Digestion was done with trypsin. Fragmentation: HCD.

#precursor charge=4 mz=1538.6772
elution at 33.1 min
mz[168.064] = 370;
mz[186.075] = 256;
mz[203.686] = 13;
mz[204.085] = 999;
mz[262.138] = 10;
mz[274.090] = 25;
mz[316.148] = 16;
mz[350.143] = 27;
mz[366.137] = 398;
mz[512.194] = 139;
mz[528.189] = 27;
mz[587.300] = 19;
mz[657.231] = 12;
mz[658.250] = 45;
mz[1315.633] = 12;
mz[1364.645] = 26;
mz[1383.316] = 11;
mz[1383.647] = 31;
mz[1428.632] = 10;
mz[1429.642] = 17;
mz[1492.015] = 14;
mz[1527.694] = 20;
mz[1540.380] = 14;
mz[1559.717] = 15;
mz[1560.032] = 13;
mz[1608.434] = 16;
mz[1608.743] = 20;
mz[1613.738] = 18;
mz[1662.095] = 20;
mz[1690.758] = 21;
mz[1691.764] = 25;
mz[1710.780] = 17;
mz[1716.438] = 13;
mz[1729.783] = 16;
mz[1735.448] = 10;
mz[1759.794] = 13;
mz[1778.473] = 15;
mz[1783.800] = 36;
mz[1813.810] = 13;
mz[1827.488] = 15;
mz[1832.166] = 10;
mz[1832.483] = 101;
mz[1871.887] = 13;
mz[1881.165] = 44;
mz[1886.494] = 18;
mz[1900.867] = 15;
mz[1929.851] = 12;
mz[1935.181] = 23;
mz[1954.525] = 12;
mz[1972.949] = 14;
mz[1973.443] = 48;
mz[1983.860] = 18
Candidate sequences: none found